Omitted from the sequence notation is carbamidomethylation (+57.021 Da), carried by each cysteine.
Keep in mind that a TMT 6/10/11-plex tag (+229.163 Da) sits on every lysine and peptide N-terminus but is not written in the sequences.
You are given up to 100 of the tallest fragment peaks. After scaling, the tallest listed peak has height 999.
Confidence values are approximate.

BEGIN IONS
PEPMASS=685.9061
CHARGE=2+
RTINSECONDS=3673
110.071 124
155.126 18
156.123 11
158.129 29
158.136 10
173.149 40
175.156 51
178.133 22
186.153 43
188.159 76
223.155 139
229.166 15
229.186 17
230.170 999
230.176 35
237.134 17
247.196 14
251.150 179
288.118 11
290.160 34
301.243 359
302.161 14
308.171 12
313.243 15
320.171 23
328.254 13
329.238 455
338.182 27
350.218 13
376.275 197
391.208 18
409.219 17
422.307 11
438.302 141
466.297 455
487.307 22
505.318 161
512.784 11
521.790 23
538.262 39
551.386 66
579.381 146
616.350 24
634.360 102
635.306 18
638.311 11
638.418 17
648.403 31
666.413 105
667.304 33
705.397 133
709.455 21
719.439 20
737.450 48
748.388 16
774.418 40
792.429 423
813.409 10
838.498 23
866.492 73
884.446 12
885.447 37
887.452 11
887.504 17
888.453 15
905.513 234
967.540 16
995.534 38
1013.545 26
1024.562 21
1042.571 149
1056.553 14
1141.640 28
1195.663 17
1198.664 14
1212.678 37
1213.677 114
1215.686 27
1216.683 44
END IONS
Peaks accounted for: 110.071 -> imm. H, 223.155 -> internal-HL-CO, 230.170 -> intact tag, 251.150 -> internal-HL, 288.118 -> internal-SAE, 301.243 -> a1, 320.171 -> internal-HLS-H2O, 329.238 -> b1, 338.182 -> internal-HLS, 376.275 -> y1, 409.219 -> internal-HLSA, 438.302 -> a2, 466.297 -> b2, 487.307 -> y2-H2O, 505.318 -> y2, 512.784 -> y7-H2O++, 521.790 -> y7++, 551.386 -> a3, 579.381 -> b3, 616.350 -> y3-H2O, 634.360 -> y3, 638.418 -> a4, 648.403 -> b4-H2O, 666.413 -> b4, 705.397 -> y4, 709.455 -> a5, 719.439 -> b5-H2O, 737.450 -> b5, 774.418 -> y5-H2O, 792.429 -> y5, 838.498 -> a6, 866.492 -> b6, 887.504 -> y6-H2O, 905.513 -> y6, 967.540 -> a7, 995.534 -> b7, 1024.562 -> y7-H2O, 1042.571 -> y7
Best match: VHLSAEEK (near certain, 99%)
PTMs: only the fixed ones; Molecular formula: C55[13C]8H105N13[15N]2O18; Precursor error: +0.4 ppm; Share of listed intensity explained: 83%; Precursor neutral mass: 1369.798 Da

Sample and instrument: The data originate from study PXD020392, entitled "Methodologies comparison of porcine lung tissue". This one is from Sus scrofa domesticus. Conditions of this sample: material: lung tissue; tmt mix: control and hydrogen sulfide inhalation lung samples; fraction: fraction 4. The digestion used trypsin. How were the spectra acquired? On Orbitrap Fusion Lumos, using HCD.